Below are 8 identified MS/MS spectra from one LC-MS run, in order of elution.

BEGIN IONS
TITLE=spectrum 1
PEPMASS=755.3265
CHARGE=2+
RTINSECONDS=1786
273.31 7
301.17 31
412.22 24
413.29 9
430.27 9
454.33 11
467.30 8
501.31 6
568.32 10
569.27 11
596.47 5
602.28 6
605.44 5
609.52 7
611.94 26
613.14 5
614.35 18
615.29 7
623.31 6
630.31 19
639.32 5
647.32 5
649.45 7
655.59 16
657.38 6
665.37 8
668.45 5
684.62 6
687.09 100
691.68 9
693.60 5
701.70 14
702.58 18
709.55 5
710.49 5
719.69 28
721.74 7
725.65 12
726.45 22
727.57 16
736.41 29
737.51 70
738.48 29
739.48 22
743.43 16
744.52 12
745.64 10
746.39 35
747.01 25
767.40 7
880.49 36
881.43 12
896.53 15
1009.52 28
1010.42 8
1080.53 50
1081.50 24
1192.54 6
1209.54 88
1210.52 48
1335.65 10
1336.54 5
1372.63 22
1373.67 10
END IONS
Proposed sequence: HYEAEHEFYER
Estimated confidence: very high
Competing matches: nothing close
Stretches of unproven order: Y9-E10
Marked peaks:
273.31  a2+
301.17  b2+
412.22  b3-H2O+
413.29  b3-H2O+ 13C
430.27  b3+
467.30  y3+
501.31  b4+
602.28  a5+
605.44  y9++
614.35  y4+
615.29  y4+ 13C
630.31  b5+
668.45  b10++
687.09  y10++
726.45  y5-NH3+
743.43  y5+
746.39  precursor-H2O++
767.40  b6+
880.49  y6+
881.43  y6+ 13C
896.53  b7+
1009.52  y7+
1010.42  y7+ 13C
1080.53  y8+
1081.50  y8+ 13C
1192.54  y9-NH3+
1209.54  y9+
1210.52  y9+ 13C
1335.65  b10+
1336.54  b10+ 13C
1372.63  y10+
1373.67  y10+ 13C

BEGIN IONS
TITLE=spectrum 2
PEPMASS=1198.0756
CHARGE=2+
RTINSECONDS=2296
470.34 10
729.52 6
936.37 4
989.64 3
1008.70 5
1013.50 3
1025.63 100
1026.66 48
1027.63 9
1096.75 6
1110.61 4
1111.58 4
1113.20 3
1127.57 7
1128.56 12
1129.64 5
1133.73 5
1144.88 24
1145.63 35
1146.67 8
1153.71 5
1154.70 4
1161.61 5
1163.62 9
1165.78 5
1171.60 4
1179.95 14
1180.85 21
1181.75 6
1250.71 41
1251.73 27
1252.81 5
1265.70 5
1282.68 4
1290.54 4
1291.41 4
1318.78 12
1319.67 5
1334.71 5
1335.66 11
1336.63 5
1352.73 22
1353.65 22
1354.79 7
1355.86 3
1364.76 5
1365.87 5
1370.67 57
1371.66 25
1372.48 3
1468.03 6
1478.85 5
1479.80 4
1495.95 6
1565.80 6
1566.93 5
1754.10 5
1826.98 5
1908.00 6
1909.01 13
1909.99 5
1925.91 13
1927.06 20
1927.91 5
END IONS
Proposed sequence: ELQAEATSSNNPGAPGTNSVPEPK
Estimated confidence: very high
Competing matches: nothing close
Stretches of unproven order: L2-S8, P15-S19, P21-K24
Marked peaks:
470.34  y4+
1008.70  y10-NH3+
1013.50  b10-H2O+
1025.63  y10+
1026.66  y10+ 13C
1096.75  y11+
1127.57  b11-H2O+
1128.56  b11-NH3+
1129.64  b11-NH3+ 13C
1133.73  y23++
1145.63  b11+
1146.67  b11+ 13C
1153.71  y12+
1154.70  y12+ 13C
1250.71  y13+
1251.73  y13+ 13C
1282.68  b13-NH3+
1352.73  b14-H2O+
1364.76  y14+
1365.87  y14+ 13C
1370.67  b14+
1371.66  b14+ 13C
1478.85  y15+
1479.80  y15+ 13C
1565.80  y16+
1566.93  y16+ 13C
1826.98  b19+
1908.00  b20-H2O+
1909.01  b20-NH3+
1909.99  b20-NH3+ 13C
1925.91  b20+

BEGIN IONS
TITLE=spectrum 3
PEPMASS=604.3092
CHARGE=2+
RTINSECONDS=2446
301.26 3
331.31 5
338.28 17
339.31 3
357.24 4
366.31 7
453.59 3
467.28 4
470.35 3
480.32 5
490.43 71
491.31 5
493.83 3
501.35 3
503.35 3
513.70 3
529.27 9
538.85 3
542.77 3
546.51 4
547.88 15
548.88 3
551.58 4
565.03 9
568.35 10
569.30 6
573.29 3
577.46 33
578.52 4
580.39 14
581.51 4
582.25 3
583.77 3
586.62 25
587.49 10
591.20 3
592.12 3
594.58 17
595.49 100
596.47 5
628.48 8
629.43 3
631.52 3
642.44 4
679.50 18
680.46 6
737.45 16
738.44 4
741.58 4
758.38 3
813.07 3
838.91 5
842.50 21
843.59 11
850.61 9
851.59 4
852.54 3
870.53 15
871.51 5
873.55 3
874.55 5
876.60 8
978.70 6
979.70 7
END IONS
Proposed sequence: IDHYVLEYR
Estimated confidence: very high
Competing matches: nothing close
Stretches of unproven order: Y8-R9
Marked peaks:
338.28  y2+ or a3+
366.31  b3+
467.28  y3+
490.43  y7++
501.35  a4+
529.27  b4+
547.88  y8++
580.39  y4+
581.51  y4+ 13C
595.49  precursor-H2O++
628.48  b5+
629.43  b5+ 13C
679.50  y5+
680.46  y5+ 13C
741.58  b6+
842.50  y6+
843.59  y6+ 13C
870.53  b7+
871.51  b7+ 13C

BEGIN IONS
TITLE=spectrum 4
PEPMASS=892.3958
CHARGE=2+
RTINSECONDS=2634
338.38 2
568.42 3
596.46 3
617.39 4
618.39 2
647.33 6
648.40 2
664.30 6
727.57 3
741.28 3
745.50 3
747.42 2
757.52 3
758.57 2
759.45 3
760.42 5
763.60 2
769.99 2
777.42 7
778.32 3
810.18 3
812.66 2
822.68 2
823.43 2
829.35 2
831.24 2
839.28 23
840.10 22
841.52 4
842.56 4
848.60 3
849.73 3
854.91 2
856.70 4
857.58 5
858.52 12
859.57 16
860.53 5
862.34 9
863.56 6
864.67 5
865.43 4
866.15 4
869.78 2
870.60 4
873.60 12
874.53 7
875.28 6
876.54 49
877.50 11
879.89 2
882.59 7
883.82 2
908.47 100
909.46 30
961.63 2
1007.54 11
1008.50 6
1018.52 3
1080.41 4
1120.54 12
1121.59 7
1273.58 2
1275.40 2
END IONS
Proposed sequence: SSEM[+15.9949]NVLVPQDDDYR
Estimated confidence: very high
Competing matches: nothing close
Stretches of unproven order: S1-V6, P9-D11, D12-R15
Marked peaks:
568.42  y4+
647.33  b6-NH3+
648.40  b6-NH3+ 13C
664.30  b6+
759.45  b7-H2O+
760.42  b7-NH3+
777.42  b7+
778.32  b7+ 13C
858.52  b8-H2O+
859.57  b8-NH3+
860.53  b8-NH3+ 13C
876.54  b8+
877.50  b8+ 13C
908.47  y7+
909.46  y7+ 13C
1007.54  y8+
1008.50  y8+ 13C
1120.54  y9+
1121.59  y9+ 13C

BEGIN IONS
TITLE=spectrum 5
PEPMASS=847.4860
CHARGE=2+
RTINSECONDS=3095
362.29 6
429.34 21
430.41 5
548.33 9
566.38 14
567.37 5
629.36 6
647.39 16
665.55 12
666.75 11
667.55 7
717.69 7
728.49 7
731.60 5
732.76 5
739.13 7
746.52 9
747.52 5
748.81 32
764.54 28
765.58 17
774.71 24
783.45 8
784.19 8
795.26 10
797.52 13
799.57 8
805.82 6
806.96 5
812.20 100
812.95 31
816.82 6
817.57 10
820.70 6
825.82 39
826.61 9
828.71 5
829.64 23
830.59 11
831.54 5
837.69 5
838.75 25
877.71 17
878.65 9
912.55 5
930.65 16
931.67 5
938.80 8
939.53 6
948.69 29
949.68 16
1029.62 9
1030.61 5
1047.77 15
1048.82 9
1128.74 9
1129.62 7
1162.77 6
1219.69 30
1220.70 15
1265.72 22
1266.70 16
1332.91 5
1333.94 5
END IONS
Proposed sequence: TPYLGDVAIVVHPGKK
Estimated confidence: very high
Competing matches: nothing close
Stretches of unproven order: T1-P2, P13-K15
Marked peaks:
362.29  b3+
429.34  y4+
430.41  y4+ 13C
548.33  y5-H2O+
566.38  y5+
567.37  y5+ 13C
629.36  b6-H2O+
647.39  b6+
665.55  y6+
728.49  b7-H2O+
746.52  b7+ or y7-H2O+
748.81  y14++
764.54  y7+
765.58  y7+ 13C
774.71  b15++
799.57  b8-H2O+
817.57  b8+
838.75  precursor-H2O++
877.71  y8+
878.65  y8+ 13C
912.55  b9-H2O+
930.65  b9+
948.69  y9+
949.68  y9+ 13C
1029.62  b10+
1030.61  b10+ 13C
1047.77  y10+
1048.82  y10+ 13C
1128.74  b11+
1129.62  b11+ 13C
1162.77  y11+
1219.69  y12+
1220.70  y12+ 13C
1265.72  b12+
1266.70  b12+ 13C
1332.91  y13+
1333.94  y13+ 13C

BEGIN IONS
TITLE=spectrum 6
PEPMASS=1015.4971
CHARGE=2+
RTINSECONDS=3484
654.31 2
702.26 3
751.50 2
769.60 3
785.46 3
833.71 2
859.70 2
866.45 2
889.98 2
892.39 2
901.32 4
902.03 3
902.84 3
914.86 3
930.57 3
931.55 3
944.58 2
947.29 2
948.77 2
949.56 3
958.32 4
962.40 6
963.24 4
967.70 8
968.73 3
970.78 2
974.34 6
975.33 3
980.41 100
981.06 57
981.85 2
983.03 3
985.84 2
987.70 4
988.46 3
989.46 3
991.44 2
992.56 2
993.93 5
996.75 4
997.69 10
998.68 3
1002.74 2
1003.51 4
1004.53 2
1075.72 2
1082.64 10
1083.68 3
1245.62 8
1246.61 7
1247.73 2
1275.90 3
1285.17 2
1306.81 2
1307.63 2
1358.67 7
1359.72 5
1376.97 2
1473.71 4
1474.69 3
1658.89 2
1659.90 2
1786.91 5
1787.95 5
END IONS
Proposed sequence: DLGGTLDLYDTDEHLQPK
Estimated confidence: high
Competing matches: nothing close
Stretches of unproven order: D1-L6, E13-L15, P17-K18
Marked peaks:
654.31  b7-H2O+
751.50  y6+
785.46  b8+
866.45  y7+
930.57  b9-H2O+
949.56  y8-H2O+
967.70  y8+
968.73  y8+ 13C
1082.64  y9+
1083.68  y9+ 13C
1245.62  y10+
1246.61  y10+ 13C
1358.67  y11+
1359.72  y11+ 13C
1473.71  y12+
1474.69  y12+ 13C
1658.89  b15+
1659.90  b15+ 13C
1786.91  b16+
1787.95  b16+ 13C

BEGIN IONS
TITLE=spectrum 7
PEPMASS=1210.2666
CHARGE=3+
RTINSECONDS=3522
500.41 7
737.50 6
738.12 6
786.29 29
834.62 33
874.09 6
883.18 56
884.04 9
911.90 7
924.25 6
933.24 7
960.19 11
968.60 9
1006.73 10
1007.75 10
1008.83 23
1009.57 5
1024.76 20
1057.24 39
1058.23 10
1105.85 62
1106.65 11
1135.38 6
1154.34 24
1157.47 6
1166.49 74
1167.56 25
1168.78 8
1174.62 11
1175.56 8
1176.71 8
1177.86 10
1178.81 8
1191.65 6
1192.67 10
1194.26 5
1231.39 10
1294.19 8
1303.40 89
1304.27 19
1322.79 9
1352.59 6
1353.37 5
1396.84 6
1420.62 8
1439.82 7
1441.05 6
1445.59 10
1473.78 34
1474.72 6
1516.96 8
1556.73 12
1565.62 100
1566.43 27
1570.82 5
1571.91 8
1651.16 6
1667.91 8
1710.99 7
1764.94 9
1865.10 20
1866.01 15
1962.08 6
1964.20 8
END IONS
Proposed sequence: ELSGLPSGPSVGSGPPPPPPGPPPPPIPTSSGSDDSASR
Estimated confidence: high
Competing matches: nothing close
Stretches of unproven order: E1-L5, P6-S10, G12-S13, G14-P15, P25-I27, P28-T29, S30-R39
Marked peaks:
500.41  b5+
786.29  y16++
834.62  y17++
883.18  y18++
911.90  y19++
924.25  b21-H2O++
933.24  b21++
960.19  y20++
968.60  y10+
1006.73  b11-H2O+
1008.83  y21++
1024.76  b11+
1057.24  y22++
1105.85  y23++
1154.34  y24++
1166.49  y12+
1167.56  y12+ 13C
1231.39  y26++
1294.19  y28-H2O++
1303.40  y28++
1322.79  b15+
1352.59  y29++
1473.78  y15+
1474.72  y15+ 13C
1556.73  y34-H2O++ or y34-NH3++
1565.62  y34++
1570.82  y16+
1667.91  y17+
1710.99  b19+
1764.94  y18+
1865.10  b21+
1866.01  b21+ 13C
1962.08  b22+

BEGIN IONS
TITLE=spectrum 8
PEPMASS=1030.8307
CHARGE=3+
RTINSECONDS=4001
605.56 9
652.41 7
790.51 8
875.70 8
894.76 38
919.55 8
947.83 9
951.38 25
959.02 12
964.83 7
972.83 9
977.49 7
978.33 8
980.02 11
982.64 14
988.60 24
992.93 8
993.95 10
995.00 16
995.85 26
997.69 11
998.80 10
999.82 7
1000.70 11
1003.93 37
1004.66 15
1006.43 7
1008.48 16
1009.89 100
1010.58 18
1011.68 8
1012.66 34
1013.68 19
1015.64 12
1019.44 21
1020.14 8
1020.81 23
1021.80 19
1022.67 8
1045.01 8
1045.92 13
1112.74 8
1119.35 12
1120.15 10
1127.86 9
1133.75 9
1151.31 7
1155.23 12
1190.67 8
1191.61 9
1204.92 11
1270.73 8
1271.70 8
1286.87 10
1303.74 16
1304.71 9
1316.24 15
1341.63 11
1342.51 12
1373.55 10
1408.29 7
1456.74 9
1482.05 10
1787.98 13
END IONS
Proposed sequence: KM[+15.9949]DEYVASLHLPSFDAHLTELTDDQAK
Estimated confidence: very high
Competing matches: nothing close
Stretches of unproven order: D3-Y5, A7-L9, P12-F14, L21-D24, Q25-K27
Marked peaks:
652.41  b11++
790.51  y7+
875.70  b15++
894.76  y16++
919.55  y8+
951.38  y17++
988.60  y26+++
1019.44  y18++
1020.81  y9+
1021.80  y9+ 13C
1133.75  y10+
1151.31  b20++
1155.23  y21++
1190.67  b10+
1204.92  y22++
1270.73  y11+
1271.70  y11+ 13C
1303.74  b11+
1304.71  b11+ 13C
1341.63  y12+
1373.55  b24++
1408.29  y25++
1456.74  y13+
1482.05  y26++
1787.98  y16+

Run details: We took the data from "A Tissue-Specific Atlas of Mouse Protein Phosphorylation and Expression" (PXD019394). Species sampled: Mus musculus. The sample: run type: fraction series; material: brain; extract: whole proteome, in-gel tryptic digest; fraction: 7. Proteins were proteolysed with trypsin. The instrument was LTQ Orbitrap, and the fragmentation method was CID. Fragment tolerance: 0.5 m/z.